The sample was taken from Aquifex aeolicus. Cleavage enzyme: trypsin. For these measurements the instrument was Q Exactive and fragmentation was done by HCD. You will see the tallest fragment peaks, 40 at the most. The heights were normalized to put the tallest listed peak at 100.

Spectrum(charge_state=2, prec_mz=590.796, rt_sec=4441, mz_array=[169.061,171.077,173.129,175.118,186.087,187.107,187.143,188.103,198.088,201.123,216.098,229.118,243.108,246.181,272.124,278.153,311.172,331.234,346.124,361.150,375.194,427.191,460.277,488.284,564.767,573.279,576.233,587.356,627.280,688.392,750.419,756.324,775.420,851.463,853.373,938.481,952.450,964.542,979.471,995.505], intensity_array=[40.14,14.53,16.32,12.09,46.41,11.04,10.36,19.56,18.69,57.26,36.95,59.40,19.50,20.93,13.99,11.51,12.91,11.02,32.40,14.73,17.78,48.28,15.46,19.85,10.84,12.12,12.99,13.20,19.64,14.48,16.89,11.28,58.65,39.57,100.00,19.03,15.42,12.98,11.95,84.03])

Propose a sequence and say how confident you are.
GQGYSVEEALK
Confidence: 99%

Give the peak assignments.
169.061 b(2)-NH3 | 186.087 b(2) | 243.108 b(3) | 331.234 y(3) | 460.277 y(4) | 688.392 y(6) | 775.420 y(7) | 938.481 y(8) | 995.505 y(9)

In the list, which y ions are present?
y3, y4, y6, y7, y8 and y9.

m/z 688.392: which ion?
Identity of m/z 688.392: y(6) - the last 6 residues (VEEALK), charge 1+.

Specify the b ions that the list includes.
b2 and b3.

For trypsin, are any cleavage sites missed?
None.